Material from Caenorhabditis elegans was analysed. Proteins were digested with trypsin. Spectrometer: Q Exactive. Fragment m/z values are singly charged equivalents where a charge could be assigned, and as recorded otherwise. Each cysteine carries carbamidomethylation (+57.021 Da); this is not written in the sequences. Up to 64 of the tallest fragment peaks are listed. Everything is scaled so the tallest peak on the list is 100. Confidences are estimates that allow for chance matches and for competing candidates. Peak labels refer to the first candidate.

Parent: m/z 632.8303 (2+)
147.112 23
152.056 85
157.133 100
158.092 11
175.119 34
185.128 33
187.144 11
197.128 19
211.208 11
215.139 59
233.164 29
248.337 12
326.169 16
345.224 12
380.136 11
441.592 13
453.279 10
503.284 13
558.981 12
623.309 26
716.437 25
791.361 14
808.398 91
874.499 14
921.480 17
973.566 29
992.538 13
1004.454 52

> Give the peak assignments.
m/z 175.119: y1 +R
m/z 345.224: y3 +AV
m/z 623.309: y5 +YD
m/z 808.398: y7 +NA
m/z 921.480: y8 +L
m/z 158.092: y1-NH3
m/z 791.361: y7-NH3
m/z 326.169: b3-H2O
m/z 215.139: a2

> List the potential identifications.
  ELTLNAYDAVR | confident